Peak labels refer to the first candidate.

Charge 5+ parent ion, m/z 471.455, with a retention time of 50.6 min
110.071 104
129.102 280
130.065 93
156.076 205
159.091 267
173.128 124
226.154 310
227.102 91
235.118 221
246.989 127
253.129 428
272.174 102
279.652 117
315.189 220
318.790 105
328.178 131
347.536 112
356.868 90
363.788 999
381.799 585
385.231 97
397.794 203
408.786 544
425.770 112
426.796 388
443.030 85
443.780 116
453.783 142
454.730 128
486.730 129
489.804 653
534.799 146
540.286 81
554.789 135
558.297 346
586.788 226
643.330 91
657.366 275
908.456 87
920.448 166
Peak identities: y1 (156.076), y2 (253.129), y8++ (486.730), y10++ (586.788), y11++ (643.330), b5 (558.297), b5++ (279.652), b6 (657.366), b9++ (534.799), b9+++ (356.868), y2-H2O (235.118), y8-CH4SO (908.456), y8-CH4SO++ (454.730), y10-CH4SO++ (554.789), b5-H2O (540.286), immonium H (110.071), immonium W (159.091)
Best candidate: RKGTDVPKWISIM(+15.99)TERSVPH
Probability correct: 90%
Next best: none found
Chemical formula: C103H169N31O30S
Matched intensity: 35%
Bonds covered: 7 of 19
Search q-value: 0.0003
Order not shown by the fragments: R1-D5, P7-W9, S11-I12, M13-V18

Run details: The sample analysed here came from Homo sapiens. Conditions of this sample: material: tumor tissue; clinical group: clear cell renal cell carcinoma; extract: HLA class II peptides (Tü39 and L243 immunoprecipitation). The peptides were measured without protease digestion. Mass spectrometer LTQ Orbitrap, fragmentation HCD.